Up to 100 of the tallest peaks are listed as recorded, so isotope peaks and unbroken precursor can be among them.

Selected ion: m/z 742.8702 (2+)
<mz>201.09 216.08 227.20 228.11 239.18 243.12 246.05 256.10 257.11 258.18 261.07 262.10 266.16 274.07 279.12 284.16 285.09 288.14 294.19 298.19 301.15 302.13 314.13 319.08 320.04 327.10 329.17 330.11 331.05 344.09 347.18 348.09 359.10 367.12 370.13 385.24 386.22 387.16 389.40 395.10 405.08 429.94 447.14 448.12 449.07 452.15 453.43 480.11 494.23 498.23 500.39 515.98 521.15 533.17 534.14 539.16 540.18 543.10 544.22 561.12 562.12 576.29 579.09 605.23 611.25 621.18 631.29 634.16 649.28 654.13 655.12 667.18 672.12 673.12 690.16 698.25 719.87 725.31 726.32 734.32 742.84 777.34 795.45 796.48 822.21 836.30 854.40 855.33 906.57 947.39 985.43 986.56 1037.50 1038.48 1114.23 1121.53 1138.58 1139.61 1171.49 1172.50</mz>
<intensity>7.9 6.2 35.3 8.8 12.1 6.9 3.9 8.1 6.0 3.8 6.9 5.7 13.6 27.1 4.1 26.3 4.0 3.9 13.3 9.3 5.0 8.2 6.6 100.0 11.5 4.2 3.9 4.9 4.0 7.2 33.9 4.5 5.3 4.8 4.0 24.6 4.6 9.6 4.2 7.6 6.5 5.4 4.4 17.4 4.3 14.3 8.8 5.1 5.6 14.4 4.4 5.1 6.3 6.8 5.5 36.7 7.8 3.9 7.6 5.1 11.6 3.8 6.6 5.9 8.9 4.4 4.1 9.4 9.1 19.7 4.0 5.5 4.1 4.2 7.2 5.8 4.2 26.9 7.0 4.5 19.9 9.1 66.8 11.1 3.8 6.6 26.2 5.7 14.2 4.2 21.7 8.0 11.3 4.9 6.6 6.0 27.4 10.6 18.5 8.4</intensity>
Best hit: C[+57.0215]WTNQPSLLTHK
Confidence: very high, 99%
Mods: carbamidomethylation on C1 | Chemical formula: C65H101N19O19S | Monoisotopic mass: 1483.7242 Da | Intensity explained: 39% | Bond coverage: 8 of 11 | Precursor neutral mass: 1483.726 Da
Peak labels:
266.16: y_2-18
284.16: y_2
319.08: a_2
329.17: b_2-18
347.18: b_2
385.24: y_3
386.22: y_3 M+1
448.12: b_3
449.07: b_3 M+1
453.43: y_8-18^2+
498.23: y_4
544.22: b_4-18
562.12: b_4
611.25: y_5
673.12: b_5-17
690.16: b_5
795.45: y_7
796.48: y_7 M+1
1037.50: y_9
1038.48: y_9 M+1
1121.53: y_10-17
1138.58: y_10
1139.61: y_10 M+1

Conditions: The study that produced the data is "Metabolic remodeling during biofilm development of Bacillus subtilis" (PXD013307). The biological source of the sample is Bacillus subtilis subsp. subtilis NCIB 3610 = ATCC 6051 = DSM 10. Proteins were proteolysed with trypsin. Precursor fragmentation: HCD. Fragment m/z values are accurate only to about 0.5.